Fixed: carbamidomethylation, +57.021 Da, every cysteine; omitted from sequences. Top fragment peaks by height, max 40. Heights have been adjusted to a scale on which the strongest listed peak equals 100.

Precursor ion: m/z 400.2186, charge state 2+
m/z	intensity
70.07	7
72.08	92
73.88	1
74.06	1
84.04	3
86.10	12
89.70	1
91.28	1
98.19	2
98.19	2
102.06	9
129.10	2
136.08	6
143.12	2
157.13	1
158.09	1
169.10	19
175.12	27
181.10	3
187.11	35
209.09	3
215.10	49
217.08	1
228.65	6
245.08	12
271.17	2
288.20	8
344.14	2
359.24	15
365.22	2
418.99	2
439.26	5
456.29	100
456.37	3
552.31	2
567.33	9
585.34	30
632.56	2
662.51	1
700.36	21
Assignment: DVEAPLR
Match probability: 55%
Also possible: DVEPALR, 30%
The peaks leave doubt about the order of one residue pair.
Precursor neutral mass: 798.423 Da
Fragment ions under the best match:
456.29	y4+
72.08	Imm-V
215.10	b2+
187.11	a2+
585.34	y5+
175.12	y1+
169.10	internal-AP
86.10	Imm-L/I
567.33	y5-H2O+
102.06	Imm-E
288.20	y2+
70.07	Imm-P
228.65	y4++
439.26	y4-NH3+
84.04	Imm-E-H2O
344.14	b3+
271.17	y2-NH3+
158.09	y1-NH3+

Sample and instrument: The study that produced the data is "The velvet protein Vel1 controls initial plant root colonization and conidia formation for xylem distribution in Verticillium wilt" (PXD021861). Biological source: Verticillium dahliae JR2. The sample: strain: JR2; material: mycelium; medium: potato dextrose medium; time: 72 h growth; extract: GFP-Trap affinity pull-down. The digesting enzyme was trypsin. Instrument: Q Exactive HF. Peaks come from MaxQuant's processed lists, in which most multiply charged fragments are given as 1+.